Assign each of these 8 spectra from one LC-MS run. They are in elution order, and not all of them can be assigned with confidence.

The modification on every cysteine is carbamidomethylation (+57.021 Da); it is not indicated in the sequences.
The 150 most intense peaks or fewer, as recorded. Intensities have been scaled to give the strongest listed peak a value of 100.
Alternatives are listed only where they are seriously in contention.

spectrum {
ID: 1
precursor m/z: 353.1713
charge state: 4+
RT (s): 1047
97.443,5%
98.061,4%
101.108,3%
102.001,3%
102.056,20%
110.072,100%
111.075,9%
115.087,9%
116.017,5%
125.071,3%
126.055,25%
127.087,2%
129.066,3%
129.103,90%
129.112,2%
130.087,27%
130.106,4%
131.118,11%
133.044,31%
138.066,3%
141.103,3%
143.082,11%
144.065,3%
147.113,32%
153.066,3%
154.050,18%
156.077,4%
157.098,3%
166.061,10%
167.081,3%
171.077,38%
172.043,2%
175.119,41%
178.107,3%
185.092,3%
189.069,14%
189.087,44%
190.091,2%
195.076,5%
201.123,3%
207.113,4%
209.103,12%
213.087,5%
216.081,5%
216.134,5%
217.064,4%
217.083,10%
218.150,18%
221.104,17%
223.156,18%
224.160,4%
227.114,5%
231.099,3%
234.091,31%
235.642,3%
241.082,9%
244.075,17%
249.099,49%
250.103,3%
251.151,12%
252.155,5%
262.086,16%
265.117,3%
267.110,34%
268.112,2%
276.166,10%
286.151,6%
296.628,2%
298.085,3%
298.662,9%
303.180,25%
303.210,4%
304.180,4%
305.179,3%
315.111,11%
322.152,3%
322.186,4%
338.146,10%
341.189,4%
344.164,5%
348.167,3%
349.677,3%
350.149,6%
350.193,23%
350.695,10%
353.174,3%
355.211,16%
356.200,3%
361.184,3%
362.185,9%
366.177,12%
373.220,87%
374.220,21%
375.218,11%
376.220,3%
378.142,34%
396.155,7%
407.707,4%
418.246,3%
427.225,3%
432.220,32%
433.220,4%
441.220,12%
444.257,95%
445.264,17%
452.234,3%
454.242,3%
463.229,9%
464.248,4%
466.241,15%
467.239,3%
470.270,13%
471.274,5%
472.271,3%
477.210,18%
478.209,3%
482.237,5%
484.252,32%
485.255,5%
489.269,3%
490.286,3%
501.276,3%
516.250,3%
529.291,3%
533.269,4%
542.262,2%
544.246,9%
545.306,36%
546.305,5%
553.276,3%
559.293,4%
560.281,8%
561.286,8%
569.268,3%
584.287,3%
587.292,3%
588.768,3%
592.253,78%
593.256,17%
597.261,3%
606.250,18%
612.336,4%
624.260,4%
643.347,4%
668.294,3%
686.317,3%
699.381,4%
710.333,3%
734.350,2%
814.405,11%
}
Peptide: SEEHIDSKEHAK (high, 99%)
Fragment assignments:
* 101.108 = imm. K
* 102.056 = imm. E
* 110.072 = imm. H
* 111.075 = imm. H iso1
* 129.103 = y1-18
* 130.087 = y1-17
* 130.106 = y1-18 iso1
* 147.113 = y1
* 178.107 = y3^2+
* 189.087 = a2
* 190.091 = a2 iso1
* 201.123 = y2-17
* 217.083 = b2
* 218.150 = y2
* 338.146 = int(EHA)
* 341.189 = y6-18^2+
* 350.193 = y6^2+
* 350.695 = y6^2+ iso1
* 353.174 = precursor^4+
* 355.211 = y3
* 366.177 = int(HID)
* 407.707 = y7^2+
* 464.248 = y8^2+
* 466.241 = y4-18
* 482.237 = int(SKEH)
* 484.252 = y4
* 485.255 = y4 iso1
* 699.381 = y6
* 814.405 = y7

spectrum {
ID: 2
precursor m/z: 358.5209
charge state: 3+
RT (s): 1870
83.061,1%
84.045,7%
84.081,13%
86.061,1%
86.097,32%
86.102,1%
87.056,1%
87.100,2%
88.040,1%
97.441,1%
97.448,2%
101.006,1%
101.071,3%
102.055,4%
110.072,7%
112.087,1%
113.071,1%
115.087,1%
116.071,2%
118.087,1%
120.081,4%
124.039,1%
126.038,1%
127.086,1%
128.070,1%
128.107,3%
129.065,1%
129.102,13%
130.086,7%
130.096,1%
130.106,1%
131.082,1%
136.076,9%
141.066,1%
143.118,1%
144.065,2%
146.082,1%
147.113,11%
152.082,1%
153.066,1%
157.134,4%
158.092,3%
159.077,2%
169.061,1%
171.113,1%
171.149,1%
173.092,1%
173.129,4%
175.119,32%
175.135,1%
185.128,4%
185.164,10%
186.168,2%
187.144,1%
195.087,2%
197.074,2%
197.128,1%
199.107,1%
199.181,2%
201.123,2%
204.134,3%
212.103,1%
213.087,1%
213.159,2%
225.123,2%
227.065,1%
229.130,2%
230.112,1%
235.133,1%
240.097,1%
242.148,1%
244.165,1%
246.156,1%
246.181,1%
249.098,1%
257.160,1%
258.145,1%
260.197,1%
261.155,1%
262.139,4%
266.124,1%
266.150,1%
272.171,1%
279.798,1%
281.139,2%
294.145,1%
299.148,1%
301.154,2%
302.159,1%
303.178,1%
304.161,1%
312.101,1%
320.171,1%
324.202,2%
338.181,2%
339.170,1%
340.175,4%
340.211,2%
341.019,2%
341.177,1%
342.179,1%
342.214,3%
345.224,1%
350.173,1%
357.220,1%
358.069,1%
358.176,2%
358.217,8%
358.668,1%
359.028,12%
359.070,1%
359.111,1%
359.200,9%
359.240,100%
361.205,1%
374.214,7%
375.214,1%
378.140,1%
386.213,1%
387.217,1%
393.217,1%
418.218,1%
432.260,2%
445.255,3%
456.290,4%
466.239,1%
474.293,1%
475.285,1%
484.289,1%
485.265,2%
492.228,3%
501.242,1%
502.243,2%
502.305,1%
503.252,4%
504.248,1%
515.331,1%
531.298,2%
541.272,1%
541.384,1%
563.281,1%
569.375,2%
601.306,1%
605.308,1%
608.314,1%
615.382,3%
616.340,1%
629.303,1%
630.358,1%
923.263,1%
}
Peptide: SLHQYAAQR (high, 99%)
Fragment assignments:
* 84.045 = imm. Q-17
* 86.097 = imm. L/I
* 87.100 = imm. L/I iso1
* 101.071 = imm. Q
* 110.072 = imm. H
* 112.087 = imm. R-17
* 136.076 = imm. Y
* 158.092 = y1-17
* 173.129 = a2
* 175.119 = y1
* 201.123 = b2
* 303.178 = y2
* 320.171 = b3-18
* 338.181 = b3
* 374.214 = y3
* 375.214 = y3 iso1
* 445.255 = y4
* 466.239 = b4
* 601.306 = a5
* 608.314 = y5
* 629.303 = b5

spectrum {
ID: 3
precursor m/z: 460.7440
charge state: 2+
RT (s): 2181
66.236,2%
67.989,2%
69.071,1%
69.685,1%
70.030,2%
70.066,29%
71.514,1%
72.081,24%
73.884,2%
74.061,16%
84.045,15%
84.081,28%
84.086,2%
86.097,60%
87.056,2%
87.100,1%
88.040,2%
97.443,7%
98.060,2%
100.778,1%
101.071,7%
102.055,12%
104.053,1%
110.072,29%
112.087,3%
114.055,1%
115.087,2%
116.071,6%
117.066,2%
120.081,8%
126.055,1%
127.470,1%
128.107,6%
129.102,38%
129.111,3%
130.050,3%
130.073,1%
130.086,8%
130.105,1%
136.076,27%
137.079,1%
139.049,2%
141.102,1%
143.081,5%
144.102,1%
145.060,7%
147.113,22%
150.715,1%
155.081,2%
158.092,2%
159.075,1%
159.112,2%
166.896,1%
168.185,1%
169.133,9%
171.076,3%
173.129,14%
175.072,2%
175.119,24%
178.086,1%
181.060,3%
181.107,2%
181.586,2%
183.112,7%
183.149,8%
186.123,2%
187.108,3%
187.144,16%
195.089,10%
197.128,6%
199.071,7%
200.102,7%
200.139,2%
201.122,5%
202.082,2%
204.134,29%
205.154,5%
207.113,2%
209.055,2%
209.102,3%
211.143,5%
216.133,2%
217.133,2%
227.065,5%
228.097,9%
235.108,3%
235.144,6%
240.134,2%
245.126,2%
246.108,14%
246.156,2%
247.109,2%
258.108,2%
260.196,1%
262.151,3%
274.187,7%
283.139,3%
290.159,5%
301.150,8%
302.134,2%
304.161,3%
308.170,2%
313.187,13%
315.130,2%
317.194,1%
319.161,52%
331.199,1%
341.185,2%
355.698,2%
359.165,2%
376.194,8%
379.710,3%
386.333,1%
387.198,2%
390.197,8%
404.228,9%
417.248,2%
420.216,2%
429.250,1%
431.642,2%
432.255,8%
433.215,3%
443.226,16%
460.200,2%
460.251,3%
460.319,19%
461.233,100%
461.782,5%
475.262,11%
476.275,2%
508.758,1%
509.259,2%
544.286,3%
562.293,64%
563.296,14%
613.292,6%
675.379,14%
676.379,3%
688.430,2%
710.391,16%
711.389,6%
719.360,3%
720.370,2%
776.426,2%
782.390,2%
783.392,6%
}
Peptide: SGTISVNSR (high, 99%)
Fragment assignments:
* 72.081 = imm. V
* 74.061 = imm. T
* 86.097 = imm. L/I
* 87.056 = imm. N
* 87.100 = imm. L/I iso1
* 112.087 = imm. R-17
* 117.066 = a2
* 145.060 = b2
* 158.092 = y1-17
* 175.119 = y1
* 228.097 = b3-18
* 245.126 = y2-17
* 246.108 = b3
* 247.109 = b3 iso1
* 262.151 = y2
* 283.139 = int(SVN-18)
* 301.150 = int(SVN)
* 341.185 = b4-18
* 359.165 = y3-17
* 376.194 = y3
* 379.710 = y7-18^2+
* 475.262 = y4
* 544.286 = y5-18
* 562.293 = y5
* 563.296 = y5 iso1
* 675.379 = y6
* 676.379 = y6 iso1
* 776.426 = y7

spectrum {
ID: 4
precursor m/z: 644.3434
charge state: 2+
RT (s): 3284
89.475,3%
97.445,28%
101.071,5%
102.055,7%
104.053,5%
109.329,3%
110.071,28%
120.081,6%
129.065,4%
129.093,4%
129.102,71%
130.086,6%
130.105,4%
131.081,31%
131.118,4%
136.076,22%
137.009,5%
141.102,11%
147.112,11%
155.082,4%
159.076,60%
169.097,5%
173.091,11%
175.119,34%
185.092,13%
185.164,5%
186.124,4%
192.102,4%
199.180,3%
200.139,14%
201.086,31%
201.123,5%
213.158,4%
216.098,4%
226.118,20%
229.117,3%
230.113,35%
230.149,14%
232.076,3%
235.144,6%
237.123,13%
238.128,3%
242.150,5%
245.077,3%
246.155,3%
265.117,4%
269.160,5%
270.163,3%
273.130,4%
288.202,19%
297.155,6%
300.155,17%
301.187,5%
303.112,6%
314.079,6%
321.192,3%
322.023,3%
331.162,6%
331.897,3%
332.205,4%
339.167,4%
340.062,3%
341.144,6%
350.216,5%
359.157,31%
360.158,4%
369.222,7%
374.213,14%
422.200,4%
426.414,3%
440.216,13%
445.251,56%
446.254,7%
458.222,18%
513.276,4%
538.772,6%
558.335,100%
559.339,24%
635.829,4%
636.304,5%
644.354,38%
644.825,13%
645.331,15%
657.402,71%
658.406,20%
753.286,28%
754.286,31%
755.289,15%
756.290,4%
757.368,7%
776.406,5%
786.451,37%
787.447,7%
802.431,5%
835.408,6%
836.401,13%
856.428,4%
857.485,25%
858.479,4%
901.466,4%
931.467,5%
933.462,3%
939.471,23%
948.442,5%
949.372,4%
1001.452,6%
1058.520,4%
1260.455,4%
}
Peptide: no peptide assigned

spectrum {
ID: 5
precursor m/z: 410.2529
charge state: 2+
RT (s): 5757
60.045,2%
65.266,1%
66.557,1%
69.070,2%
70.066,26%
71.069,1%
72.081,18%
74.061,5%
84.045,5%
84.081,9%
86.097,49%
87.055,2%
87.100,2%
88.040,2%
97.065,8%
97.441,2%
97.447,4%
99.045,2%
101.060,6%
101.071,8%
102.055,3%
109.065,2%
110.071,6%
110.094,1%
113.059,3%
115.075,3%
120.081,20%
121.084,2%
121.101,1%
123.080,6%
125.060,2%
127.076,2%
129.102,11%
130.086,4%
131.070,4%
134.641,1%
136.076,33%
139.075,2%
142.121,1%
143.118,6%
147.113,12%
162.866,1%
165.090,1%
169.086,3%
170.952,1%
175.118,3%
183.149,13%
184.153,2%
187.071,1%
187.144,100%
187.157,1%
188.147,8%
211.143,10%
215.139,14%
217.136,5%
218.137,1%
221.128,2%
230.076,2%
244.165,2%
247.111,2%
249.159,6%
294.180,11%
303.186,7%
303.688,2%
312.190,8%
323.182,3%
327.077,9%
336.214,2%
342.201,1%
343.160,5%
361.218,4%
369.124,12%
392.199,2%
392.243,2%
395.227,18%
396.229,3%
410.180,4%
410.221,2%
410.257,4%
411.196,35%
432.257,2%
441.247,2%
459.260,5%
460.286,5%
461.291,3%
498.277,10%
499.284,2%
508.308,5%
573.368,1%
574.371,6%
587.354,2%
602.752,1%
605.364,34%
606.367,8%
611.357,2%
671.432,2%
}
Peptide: TLPITFK (high, 98%)
Fragment assignments:
* 70.066 = imm. P
* 71.069 = imm. P iso1
* 74.061 = a1
* 84.081 = imm. K-17
* 86.097 = imm. L/I
* 87.100 = imm. L/I iso1
* 120.081 = imm. F
* 121.084 = imm. F iso1
* 129.102 = y1-18
* 130.086 = y1-17
* 147.113 = y1
* 183.149 = int(LP-28)
* 184.153 = int(LP-28) iso1
* 187.144 = a2
* 188.147 = a2 iso1
* 211.143 = int(LP)
* 215.139 = b2
* 294.180 = y2
* 303.186 = y5^2+
* 303.688 = y5^2+ iso1
* 312.190 = b3
* 395.227 = y3
* 396.229 = y3 iso1
* 459.260 = int(PITF)
* 508.308 = y4
* 587.354 = y5-18
* 605.364 = y5
* 606.367 = y5 iso1

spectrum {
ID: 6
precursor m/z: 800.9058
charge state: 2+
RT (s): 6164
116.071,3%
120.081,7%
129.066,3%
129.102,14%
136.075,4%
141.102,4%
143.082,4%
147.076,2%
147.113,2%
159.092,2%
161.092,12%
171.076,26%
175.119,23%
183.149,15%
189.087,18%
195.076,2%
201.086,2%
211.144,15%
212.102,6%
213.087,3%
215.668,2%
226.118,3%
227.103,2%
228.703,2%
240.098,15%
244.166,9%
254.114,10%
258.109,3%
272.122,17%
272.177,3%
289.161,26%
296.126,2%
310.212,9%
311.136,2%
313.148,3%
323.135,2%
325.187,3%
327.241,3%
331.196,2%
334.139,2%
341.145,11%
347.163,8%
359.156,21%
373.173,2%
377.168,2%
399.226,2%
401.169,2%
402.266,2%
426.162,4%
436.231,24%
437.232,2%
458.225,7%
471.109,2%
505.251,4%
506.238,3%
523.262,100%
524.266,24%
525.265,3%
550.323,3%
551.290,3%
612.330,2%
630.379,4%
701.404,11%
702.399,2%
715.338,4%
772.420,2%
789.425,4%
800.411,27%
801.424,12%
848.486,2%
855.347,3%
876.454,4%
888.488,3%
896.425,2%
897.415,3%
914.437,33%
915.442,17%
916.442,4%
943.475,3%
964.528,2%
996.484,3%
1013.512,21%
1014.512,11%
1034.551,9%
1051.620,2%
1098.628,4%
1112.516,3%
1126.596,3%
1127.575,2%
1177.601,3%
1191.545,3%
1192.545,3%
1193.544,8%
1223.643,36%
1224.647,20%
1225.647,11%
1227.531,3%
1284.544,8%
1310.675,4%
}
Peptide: none found

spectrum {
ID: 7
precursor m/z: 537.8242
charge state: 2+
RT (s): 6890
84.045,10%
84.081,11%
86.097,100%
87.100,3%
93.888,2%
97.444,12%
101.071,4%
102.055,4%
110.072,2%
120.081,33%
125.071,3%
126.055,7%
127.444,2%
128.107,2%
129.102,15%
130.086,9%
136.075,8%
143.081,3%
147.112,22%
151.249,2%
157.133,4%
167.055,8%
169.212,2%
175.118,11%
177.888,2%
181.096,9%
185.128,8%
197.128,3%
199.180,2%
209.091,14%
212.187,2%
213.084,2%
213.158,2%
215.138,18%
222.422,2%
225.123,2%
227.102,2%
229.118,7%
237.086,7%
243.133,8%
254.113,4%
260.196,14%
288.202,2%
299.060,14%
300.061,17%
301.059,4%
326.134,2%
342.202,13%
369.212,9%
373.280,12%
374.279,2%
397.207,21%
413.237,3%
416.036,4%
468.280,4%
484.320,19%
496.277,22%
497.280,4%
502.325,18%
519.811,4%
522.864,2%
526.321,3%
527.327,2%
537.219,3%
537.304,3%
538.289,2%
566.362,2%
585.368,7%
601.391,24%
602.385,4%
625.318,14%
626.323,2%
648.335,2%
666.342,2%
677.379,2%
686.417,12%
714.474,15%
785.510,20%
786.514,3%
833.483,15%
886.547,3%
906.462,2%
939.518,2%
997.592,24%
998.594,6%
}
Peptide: no confident match

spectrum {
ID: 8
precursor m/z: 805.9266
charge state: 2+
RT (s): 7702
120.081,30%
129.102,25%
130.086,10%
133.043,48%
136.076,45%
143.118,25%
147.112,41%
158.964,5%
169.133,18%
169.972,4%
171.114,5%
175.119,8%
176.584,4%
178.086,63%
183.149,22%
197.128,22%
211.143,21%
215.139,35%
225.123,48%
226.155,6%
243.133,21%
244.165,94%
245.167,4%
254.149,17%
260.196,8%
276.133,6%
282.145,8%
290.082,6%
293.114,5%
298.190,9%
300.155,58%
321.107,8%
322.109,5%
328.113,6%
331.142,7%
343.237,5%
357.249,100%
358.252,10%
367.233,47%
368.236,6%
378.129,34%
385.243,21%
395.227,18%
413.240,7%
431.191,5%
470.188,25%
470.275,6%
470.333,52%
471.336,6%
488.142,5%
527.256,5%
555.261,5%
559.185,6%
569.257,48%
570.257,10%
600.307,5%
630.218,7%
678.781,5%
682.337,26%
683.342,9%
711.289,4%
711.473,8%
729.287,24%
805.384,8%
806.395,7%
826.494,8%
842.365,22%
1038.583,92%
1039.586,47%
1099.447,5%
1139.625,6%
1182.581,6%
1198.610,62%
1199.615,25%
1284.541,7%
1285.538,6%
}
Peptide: unknown

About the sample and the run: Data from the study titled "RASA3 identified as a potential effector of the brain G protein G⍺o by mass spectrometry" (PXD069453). Sample: Mus musculus. Recorded for this sample: material: whole brain lysate immunoprecipitate; treatment: anti-Gαo IP, GTPγS; dose: 100 µM nucleotide; extract: gel plug in-gel tryptic digest. The protease here was trypsin. Tandem mass spectra were obtained on Q Exactive Plus by means of HCD fragmentation.